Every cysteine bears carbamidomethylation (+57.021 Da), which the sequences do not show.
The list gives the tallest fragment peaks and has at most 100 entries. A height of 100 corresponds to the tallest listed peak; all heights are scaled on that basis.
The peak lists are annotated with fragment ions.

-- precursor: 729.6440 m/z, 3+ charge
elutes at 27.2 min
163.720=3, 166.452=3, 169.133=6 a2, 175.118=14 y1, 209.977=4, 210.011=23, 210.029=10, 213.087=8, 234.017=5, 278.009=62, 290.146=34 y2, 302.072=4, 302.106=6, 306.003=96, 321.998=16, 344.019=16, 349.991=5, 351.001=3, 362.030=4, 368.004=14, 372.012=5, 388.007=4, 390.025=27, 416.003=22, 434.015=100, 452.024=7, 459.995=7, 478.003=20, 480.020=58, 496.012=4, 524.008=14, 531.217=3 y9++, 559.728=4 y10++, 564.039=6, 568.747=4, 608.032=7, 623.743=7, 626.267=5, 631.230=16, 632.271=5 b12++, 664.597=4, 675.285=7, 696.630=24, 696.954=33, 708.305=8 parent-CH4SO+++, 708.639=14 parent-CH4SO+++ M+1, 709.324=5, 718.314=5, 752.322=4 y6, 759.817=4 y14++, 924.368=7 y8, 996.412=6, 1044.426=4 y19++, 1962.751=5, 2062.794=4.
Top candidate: VPDYGHSQGQGHGDVTM(ox)DDR
ID confidence: 90%
Could also be: nothing close
PTMs: oxidation on M17; Theoretical neutral mass: 2185.9083 Da; Precursor error: +0.9 ppm; Intensity explained: 13%; Observed mass: 2185.910 Da

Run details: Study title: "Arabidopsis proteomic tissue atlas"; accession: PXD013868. Derived from Arabidopsis thaliana. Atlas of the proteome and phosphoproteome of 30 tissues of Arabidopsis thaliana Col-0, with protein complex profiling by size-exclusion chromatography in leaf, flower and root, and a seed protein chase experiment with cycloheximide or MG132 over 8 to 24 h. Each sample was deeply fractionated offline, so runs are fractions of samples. Conditions of this sample: strain: Columbia-0; genotype: wild type. Proteins were digested with trypsin. Acquired on Q Exactive HF with HCD.